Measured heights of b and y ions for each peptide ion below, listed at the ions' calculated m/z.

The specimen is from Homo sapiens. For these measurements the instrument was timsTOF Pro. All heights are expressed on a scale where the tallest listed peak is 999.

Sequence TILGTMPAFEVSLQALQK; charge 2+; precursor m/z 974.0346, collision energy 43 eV
328.223 475 b3
459.293 841 y4
486.292 691 b5
587.351 558 y5
617.333 391 b6
700.435 383 y6
785.423 633 b8
787.467 999 y7
1061.534 658 b10
1162.647 508 y10
1330.737 291 y12

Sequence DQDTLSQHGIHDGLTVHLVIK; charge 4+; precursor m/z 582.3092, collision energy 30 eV
305.208 513 y5++
460.167 294 b4
609.408 331 y5
701.414 422 y13++
769.944 999 y14++
809.524 240 y7
877.489 518 y16++
979.630 411 y9
982.422 347 b9
1094.657 417 y10

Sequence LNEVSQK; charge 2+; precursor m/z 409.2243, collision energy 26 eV
228.134 673 b2
275.171 756 y2
357.177 784 b3
362.203 888 y3
456.245 839 b4
461.272 500 y4
590.314 389 y5
704.357 999 y6

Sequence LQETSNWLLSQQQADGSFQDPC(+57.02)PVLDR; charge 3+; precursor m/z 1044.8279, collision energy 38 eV
673.315 874 b6
788.857 519 y14++
852.886 970 y15++
856.435 701 y7
859.394 749 b7
972.479 999 b8
1085.563 471 b9
1331.122 663 y23++

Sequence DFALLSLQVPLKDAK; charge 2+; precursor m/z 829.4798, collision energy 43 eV
263.103 530 b2
334.140 999 b3
447.224 375 b4
461.272 758 y4
560.308 731 b5
574.356 141 y5
647.340 490 b6
671.409 965 y6
770.477 369 y7
898.536 396 y8
1011.620 422 y9
1098.652 476 y10
1211.736 557 y11
1440.810 469 b13

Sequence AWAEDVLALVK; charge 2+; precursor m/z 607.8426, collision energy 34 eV
329.161 653 b3
359.265 590 y3
430.302 999 y4
543.386 559 y5
642.455 527 y6
757.482 488 y7
886.524 71 y8
957.562 543 y9

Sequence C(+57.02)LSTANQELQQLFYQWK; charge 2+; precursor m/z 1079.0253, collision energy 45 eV
333.192 999 y2
461.251 529 y3
533.239 340 b5
624.314 777 y4
647.282 529 b6
771.382 758 y5
775.340 679 b7
904.383 261 b8
1012.525 313 y7
1140.584 646 y8
1253.668 379 y9
1382.710 320 y10

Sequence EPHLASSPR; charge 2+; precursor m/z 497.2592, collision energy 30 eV
272.172 236 y2
359.204 315 y3
364.162 170 b3
446.236 327 y4
517.273 999 y5
630.357 851 y6
635.315 317 b6
767.416 261 y7
864.469 118 y8

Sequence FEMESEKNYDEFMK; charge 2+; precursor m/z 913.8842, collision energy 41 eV
277.118 578 b2
278.153 336 y2
408.159 486 b3
425.222 185 y3
537.201 346 b4
554.264 999 y4
624.233 411 b5
669.291 303 y5
753.276 191 b6
832.355 607 y6
881.371 177 b7
946.398 462 y7
995.414 220 b8
1074.492 269 y8
1158.477 105 b9
1203.535 451 y9
1273.504 274 b10
1290.567 282 y10
1402.547 161 b11
1419.610 236 y11
1549.615 215 b12
1550.650 172 y12
1680.656 156 b13

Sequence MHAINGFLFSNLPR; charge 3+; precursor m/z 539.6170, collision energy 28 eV
272.172 459 y2
340.144 610 b3
385.256 637 y3
453.228 265 b4
499.299 594 y4
586.331 999 y5
624.292 486 b6
733.399 486 y6
771.361 335 b7
846.483 508 y7

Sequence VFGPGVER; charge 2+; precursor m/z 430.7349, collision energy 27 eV
304.162 125 y2
304.166 279 b3
401.218 63 b4
403.230 97 y3
458.240 113 b5
460.251 225 y4
557.304 611 y5
557.308 193 b6
614.326 999 y6
761.394 522 y7